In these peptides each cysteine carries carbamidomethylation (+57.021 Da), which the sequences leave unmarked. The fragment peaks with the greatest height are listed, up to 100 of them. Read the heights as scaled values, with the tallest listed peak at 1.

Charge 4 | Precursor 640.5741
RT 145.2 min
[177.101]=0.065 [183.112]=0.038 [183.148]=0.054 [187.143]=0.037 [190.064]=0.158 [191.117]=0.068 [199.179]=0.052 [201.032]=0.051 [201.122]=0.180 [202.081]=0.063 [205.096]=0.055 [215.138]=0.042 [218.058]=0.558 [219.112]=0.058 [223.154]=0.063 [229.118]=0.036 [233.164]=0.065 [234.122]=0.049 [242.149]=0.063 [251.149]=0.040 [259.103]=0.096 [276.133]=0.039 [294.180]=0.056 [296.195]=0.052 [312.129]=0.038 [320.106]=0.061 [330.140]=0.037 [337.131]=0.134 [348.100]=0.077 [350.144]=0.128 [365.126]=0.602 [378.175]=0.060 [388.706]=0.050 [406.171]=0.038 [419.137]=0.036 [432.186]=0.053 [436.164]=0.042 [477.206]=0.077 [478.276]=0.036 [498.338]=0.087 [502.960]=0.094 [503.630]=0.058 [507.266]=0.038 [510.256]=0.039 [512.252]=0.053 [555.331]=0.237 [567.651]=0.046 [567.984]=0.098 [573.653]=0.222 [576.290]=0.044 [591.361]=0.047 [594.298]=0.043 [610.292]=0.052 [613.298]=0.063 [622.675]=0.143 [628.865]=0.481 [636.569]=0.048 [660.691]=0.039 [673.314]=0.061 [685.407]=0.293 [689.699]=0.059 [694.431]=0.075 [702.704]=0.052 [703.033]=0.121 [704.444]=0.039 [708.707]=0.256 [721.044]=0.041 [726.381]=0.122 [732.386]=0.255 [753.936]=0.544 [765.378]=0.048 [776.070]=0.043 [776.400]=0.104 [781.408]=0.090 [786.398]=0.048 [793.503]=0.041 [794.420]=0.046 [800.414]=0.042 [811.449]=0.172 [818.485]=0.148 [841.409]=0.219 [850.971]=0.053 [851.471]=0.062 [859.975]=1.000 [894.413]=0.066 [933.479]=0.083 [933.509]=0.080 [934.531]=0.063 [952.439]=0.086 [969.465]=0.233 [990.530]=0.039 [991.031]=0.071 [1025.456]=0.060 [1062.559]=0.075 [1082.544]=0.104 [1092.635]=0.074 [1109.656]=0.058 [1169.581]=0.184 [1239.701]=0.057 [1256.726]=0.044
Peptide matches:
#1 CGFAGSNFPDHIFPAMVGRPIIR [0.99]
Formula: C116H175N33O29S2
Bonds covered: 14 of 22
Organism: Sparus aurata
Observed mass: 2558.267 Da
Peak identities: 498.34 y4, 1109.66 y10, 555.33 y10++, 1256.73 y11, 628.87 y11++, 685.41 y12++, 753.94 y13++, 502.96 y13+++, 811.45 y14++, 859.98 y15++, 573.65 y15+++, 933.51 y16++, 622.68 y16+++, 990.53 y17++, 660.69 y17+++, 689.70 y18+++, 1062.56 y19++, 708.71 y19+++, 732.39 y20+++, 781.41 y21+++, 800.41 y22+++, 218.06 b2, 365.13 b3, 436.16 b4, 694.43 y6-NH3, 793.50 y7-NH3, 1092.64 y10-NH3, 1239.70 y11-NH3, 850.97 y15-H2O++, 190.06 a2, 337.13 a3, 177.10 int GF-CO, 191.12 int FA-CO, 202.08 int SN, 205.10 int GF, 219.11 int FA, 223.15 int HI-CO, 251.15 int HI, 259.10 int GSN, 276.13 int GFA, 330.14 int AGSN, 350.14 int PDH, 406.17 int GSNF, 610.29 int PDHIF, 851.47 y15-H2O++ isotope, 991.03 y17++ isotope

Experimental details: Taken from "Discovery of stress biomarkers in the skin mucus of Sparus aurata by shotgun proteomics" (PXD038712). Sample source (organism): Sparus aurata. Recorded for this sample: material: skin mucus; treatment: repeated net-handling. The proteins underwent trypsin digestion. Acquired on Q Exactive.